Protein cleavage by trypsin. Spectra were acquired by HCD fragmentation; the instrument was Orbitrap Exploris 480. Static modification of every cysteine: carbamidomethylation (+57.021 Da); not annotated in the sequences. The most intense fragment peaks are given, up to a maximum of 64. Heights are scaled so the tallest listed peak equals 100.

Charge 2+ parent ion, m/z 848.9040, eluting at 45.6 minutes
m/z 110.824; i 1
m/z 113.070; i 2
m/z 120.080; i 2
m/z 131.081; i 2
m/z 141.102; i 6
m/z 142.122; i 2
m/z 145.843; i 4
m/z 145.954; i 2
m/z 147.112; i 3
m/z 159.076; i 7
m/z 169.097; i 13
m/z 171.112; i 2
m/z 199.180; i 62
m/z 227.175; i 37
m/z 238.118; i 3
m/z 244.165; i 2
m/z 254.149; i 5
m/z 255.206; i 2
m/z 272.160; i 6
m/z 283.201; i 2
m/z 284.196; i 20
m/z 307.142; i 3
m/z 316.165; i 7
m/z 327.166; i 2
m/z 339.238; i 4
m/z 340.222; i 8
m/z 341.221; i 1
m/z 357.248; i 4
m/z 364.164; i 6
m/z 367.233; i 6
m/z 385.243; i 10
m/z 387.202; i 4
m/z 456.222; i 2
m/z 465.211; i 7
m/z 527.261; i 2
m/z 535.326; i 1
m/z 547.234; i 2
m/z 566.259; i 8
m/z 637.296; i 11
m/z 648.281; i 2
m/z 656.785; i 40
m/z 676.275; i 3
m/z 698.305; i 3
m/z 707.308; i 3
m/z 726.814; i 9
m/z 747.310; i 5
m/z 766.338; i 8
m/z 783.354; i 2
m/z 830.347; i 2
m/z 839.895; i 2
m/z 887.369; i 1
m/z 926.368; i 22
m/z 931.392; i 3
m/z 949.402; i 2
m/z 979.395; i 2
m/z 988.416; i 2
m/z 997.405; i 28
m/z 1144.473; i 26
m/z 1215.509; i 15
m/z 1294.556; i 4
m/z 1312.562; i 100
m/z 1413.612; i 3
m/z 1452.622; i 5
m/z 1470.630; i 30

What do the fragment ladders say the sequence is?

Given a precursor m/z of 848.9040 and a charge of 2+, the neutral mass equals 1695.793 Da.

Take water plus a proton (19.018) as the start and read the y series from the C-terminus:
y1 147.112: +128.094 = K
y2 307.142: +160.030 = C(+57.02)
y3 364.164: +57.022 = G
y4 465.211: +101.047 = T
y5 566.259: +101.048 = T
y6 637.296: +71.037 = A
y7 766.338: +129.042 = E
y8 926.368: +160.030 = C(+57.02)
y9 997.405: +71.037 = A
y10 1144.473: +147.068 = F
y11 1215.509: +71.036 = A
y12 1312.562: +97.053 = P
y13 1413.612: +101.050 = T
y14 1470.630: +57.018 = G
From the final y ion to the whole peptide (MH+): 226.17 = a gap consistent with L/I + L/I

Reading the b ions from the N-terminus, with a proton (1.007) as the start:
b2 227.175: +226.168 = a gap consistent with L/I + L/I
b3 284.196: +57.021 = G
b4 385.243: +101.047 = T

Together the steps give <gap 226.168>GTPAFACEATTGCK, with each open stretch written as its mass.

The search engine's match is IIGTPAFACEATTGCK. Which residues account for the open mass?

Gap 226.168 -> II (226.168)
The peptide's calculated mass is 1695.796 Da.

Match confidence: near certain
Labelled peaks: 1312.56 [y12], 199.18 [a2], 656.79 [y12++], 227.18 [b2], 1470.63 [y14], 997.41 [y9], 1144.47 [y10], 926.37 [y8], 284.20 [b3], 1215.51 [y11], 169.10 [internal PA], 637.30 [y6], 385.24 [b4], 726.81 [y14-H2O++], 566.26 [y5], 766.34 [y7], 316.17 [internal PAF], 465.21 [y4], 159.08 [internal GT], 141.10 [internal PA-CO], 272.16 [internal IGT], 364.16 [y3], 367.23 [b4-H2O], 1452.62 [y14-H2O], 254.15 [internal IGT-H2O], 387.20 [internal PAFA], 357.25 [a4], 1294.56 [y12-H2O], 1413.61 [y13], 307.14 [y2], 707.31 [y13++], 147.11 [y1], 676.28 [internal PAFACE], 698.31 [y13-H2O++], 839.90 [p-H2O++], 171.11 [internal IG], 327.17 [internal GTPA], 979.40 [y9-H2O], 120.08 [F immonium], 547.23 [internal PAFAC], 131.08 [internal GT-CO], 783.35 [y15-H2O++], 535.33 [b6-H2O]